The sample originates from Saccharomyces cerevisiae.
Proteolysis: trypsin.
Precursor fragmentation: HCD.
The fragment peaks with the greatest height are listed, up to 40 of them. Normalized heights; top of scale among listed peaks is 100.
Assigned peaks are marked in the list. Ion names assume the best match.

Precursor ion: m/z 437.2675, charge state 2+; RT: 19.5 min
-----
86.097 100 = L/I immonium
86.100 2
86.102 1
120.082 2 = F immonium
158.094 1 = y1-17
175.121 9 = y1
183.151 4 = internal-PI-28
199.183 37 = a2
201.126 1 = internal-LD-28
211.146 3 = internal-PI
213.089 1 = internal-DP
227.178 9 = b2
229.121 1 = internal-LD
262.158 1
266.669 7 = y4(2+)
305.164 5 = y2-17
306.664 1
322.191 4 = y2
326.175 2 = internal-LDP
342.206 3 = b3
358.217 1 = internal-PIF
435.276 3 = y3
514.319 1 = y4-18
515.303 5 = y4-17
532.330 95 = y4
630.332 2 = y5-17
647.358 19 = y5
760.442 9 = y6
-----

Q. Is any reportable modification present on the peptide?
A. No, nothing to report.

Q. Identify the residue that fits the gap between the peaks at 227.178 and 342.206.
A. Measured gap 115.028 versus residue mass 115.027: a match to aspartate (D).

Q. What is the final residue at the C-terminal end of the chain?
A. That is arginine (R).

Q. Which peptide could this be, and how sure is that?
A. ILDPIFR
P(correct): 0.99
Alternative assignments: none found

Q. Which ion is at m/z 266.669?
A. The peak at m/z 266.669 is the ion y4(2+), which here means the last 4 residues (PIFR), charge 2+.